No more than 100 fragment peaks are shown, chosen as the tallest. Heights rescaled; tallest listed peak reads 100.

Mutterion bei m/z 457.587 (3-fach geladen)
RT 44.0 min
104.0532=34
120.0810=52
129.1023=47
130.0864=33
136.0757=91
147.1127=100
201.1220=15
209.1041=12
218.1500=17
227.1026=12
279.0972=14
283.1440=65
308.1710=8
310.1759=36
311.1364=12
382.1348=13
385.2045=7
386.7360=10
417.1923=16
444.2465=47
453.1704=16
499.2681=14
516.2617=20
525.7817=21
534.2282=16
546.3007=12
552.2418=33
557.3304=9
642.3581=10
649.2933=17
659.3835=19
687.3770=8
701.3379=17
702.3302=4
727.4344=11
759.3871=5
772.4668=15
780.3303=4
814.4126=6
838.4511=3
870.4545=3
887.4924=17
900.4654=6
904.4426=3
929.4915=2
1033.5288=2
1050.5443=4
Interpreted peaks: 147.1127 is y1; 218.1500 is y2; 444.2465 is y4; 557.3304 is y5; 727.4344 is y7; 417.1923 is b3; 516.2617 is b4; 701.3379 is b6; 129.1023 is y1-H2O; 130.0864 is y1-NH3; 201.1220 is y2-NH3; 104.0532 is imm(M)
Interpretation: REMVQGLLPEAK
Match confidence: almost certain, 99%
Calculated monoisotopic mass: 1369.7388 Da
Share of listed intensity explained: 39%
Cleavages seen: 8 of 11
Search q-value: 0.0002
Species: Mus musculus
Order taken from the database: R1-M3, P9-E10
Probably co-isolated: VAHEDPMYDIIRENK (4+), giving 308.1710 is b3; 546.3007 is y4; 552.2418 is b5; 649.2933 is b6; 659.3835 is y5; 772.4668 is y6; 780.3303 is b7; 887.4924 is y7

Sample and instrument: The analysed material came from Mus musculus. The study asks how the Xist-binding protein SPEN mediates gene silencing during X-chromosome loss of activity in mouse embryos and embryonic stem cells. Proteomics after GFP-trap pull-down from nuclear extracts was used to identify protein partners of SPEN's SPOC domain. Recorded for this sample: material: nuclear extract; extract: GFP-trap immunoprecipitate. Digestion enzyme: trypsin. For these measurements the instrument was Q Exactive HF-X and fragmentation was done by HCD.